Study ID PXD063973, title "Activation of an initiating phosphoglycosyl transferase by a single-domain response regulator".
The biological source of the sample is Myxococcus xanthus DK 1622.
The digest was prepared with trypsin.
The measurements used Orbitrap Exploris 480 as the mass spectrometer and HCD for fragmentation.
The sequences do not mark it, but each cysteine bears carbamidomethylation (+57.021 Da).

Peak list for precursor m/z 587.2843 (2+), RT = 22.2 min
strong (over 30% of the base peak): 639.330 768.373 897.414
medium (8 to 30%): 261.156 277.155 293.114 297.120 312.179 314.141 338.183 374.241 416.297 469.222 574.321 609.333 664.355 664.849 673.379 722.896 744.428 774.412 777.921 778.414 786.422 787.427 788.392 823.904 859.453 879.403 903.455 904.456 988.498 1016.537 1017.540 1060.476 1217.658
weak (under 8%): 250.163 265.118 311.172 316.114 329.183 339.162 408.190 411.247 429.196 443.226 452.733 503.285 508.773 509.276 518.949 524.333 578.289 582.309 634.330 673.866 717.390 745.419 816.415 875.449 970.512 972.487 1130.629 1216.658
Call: LYEEGLMYR
Confidence: 99%
Modifications: none; Formula: C53H80N12O16S; Monoisotopic mass: 1172.5536 Da; Mass error: +0.4 ppm; Cleavages seen: 7 of 8; Protein match: Valine--tRNA ligase (valS, Q1D3Z2); Observed mass: 1172.554 Da; Stretches of unproven order: Y8-R9
Fragment assignments: {"y2": 338.183, "y3": 469.222, "y4": 582.309, "y5": 639.330, "y6": 768.373, "y7": 897.414, "y8": 1060.476, "b2": 277.155, "y7-H2O": 879.403, "int. EEG": 316.114, "int. EEGL": 429.196}
Looks chimeric with: GQQVQSIIEGGEDKLR, 3+, precursor 586.31. Ions: y3 416.297, y6 717.390, y7 774.412, y8 903.455, y9 1016.537, y11 1216.658